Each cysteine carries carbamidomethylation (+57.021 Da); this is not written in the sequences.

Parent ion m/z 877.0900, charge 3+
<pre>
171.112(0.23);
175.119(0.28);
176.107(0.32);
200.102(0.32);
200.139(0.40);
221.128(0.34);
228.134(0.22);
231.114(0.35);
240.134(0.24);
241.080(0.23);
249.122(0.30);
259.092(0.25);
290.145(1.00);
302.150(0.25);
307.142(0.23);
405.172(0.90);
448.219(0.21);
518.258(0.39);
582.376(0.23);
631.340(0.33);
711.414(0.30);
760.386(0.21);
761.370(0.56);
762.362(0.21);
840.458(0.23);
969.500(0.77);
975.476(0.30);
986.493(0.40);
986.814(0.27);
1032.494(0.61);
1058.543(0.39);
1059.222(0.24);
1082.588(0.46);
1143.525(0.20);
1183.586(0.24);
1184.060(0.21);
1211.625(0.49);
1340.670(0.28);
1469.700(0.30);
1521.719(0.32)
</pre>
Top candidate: RIAQLEEELEEEQGNTELIN(deam)DR
Confidence: firm
Modifications: deamidation on N20
Elemental formula: C108H177N31O45
Theoretical neutral mass: 2628.2515 Da
Precursor error: -1.3 ppm
Backbone bonds with an ion: 16 of 21
Organism: Homo sapiens
Matched peaks:
<pre>
171.112(0.23) <?>;
175.119(0.28) <y1>;
176.107(0.32) <?>;
200.102(0.32) <int AQ>;
200.139(0.40) <?>;
221.128(0.34) <?>;
228.134(0.22) <?>;
231.114(0.35) <?>;
240.134(0.24) <?>;
241.080(0.23) <int EE-H2O>;
249.122(0.30) <?>;
259.092(0.25) <int EE>;
290.145(1.00) <y2>;
302.150(0.25) <?>;
307.142(0.23) <?>;
405.172(0.90) <y3>;
448.219(0.21) <?>;
518.258(0.39) <y4>;
582.376(0.23) <b5>;
631.340(0.33) <y5>;
711.414(0.30) <b6>;
760.386(0.21) <y6>;
761.370(0.56) <?>;
762.362(0.21) <?>;
840.458(0.23) <b7>;
969.500(0.77) <b8>;
975.476(0.30) <y8>;
986.493(0.40) <?>;
986.814(0.27) <?>;
1032.494(0.61) <y9>;
1058.543(0.39) <?>;
1059.222(0.24) <?>;
1082.588(0.46) <b9>;
1143.525(0.20) <y10-NH3>;
1183.586(0.24) <?>;
1184.060(0.21) <?>;
1211.625(0.49) <b10>;
1340.670(0.28) <b11>;
1469.700(0.30) <b12>;
1521.719(0.32) <?>
</pre>

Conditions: The biological material was derived from Homo sapiens. The sample: strain: U2OS; material: whole cell lysate; method: SILAC (light vs heavy arginine), Q Exactive Top10 DDA. Acquired with HCD fragmentation.